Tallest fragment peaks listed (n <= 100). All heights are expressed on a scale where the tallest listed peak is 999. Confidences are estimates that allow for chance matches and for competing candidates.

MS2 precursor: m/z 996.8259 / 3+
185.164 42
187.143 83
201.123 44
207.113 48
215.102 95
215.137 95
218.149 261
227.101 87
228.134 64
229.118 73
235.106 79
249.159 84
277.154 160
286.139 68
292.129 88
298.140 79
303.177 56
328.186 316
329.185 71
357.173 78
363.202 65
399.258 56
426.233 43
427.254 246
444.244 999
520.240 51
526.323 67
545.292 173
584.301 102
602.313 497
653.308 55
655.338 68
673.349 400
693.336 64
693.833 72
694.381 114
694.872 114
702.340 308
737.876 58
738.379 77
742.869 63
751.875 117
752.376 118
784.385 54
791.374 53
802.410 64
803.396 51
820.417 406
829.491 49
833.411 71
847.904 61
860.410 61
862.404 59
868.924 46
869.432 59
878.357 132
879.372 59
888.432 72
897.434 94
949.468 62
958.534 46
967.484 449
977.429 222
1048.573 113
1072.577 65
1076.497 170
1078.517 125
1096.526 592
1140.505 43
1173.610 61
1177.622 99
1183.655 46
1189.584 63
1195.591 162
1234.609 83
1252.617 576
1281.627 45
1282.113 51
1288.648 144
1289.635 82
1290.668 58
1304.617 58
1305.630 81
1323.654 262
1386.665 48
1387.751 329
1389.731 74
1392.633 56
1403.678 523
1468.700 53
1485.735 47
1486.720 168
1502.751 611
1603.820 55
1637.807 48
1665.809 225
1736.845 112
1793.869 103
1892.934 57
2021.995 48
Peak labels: 218.149: y2 +AK, 444.244: y4 +PE, 545.292: y5 +T, 602.313: y6 +G, 673.349: y7 +A, 820.417: y8 +F, 967.484: y9 +F, 1096.526: y10 +E, 1195.591: y11 +V, 1252.617: y12 +G, 1323.654: y13 +A, 1486.720: y14 +Y, 215.102: b2 +VD, 328.186: b3 +L, 427.254: b4 +V, 526.323: b5 +V, 829.491: b7 +FR, 958.534: b8 +E, 1072.577: b9 +N, 1288.648: b11 +TD, 1403.678: b12 +D, 702.340: b12^2, 1502.751: b13 +V, 751.875: b13^2, 1665.809: b14 +Y, 833.411: b14^2, 1736.845: b15 +A, 868.924: b15^2, 1793.869: b16 +G, 897.434: b16^2, 1892.934: b17 +V, 201.123: y2-NH3, 329.185: y3-H2O, 426.233: y4-H2O, 584.301: y6-H2O, 655.338: y7-H2O, 802.410: y8-H2O, 803.396: y8-NH3, 949.468: y9-H2O, 1078.517: y10-H2O, 1234.609: y12-H2O, 1468.700: y14-H2O, 784.385: y15-H2O^2, 693.336: b12-H2O^2, 693.833: b12-NH3^2, 742.869: b13-H2O^2, 860.410: b15-NH3^2, 888.432: b16-H2O^2, 399.258: a4, 1637.807: a14, 207.113: int. YA-CO, 227.101: int. PE, 228.134: int. AGV, 229.118: int. DL, 235.106: int. YA, 286.139: int. GVE, 292.129: int. YAG, 298.140: int. PEA, 357.173: int. AGVE, 752.376: b13^2 13C, 869.432: b15^2 13C
ID: VDLVVFRENTDDVYAGVEFFAGTPEAK, 99%
Molecular formula: C136H202N32O44 | Error: +0.2 ppm | Share of listed intensity explained: 76% | Backbone bonds with an ion: 21 of 26 | Order taken from the database: V1-D2, F6-R7, T10-D11, P24-E25, A26-K27
Likely also present: LYLTDPLEGTDGAILFVR, charge 2, m/z 997.04; its peaks: 277.154: b2, 1048.573: y10, 1177.622: y11, 1387.751: y13, 1603.820: y15

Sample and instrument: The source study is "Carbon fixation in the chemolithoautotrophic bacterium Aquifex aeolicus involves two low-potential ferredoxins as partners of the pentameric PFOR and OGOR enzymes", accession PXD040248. Sample origin: Aquifex aeolicus. Sample conditions: strain: VF5; material: cells; medium: SME mineral medium with H2/CO2 and thiosulfate; time: late exponential phase; extract: soluble fraction. Proteolytic enzyme: trypsin. The mass spectrometer used was Q Exactive, with HCD as the fragmentation method.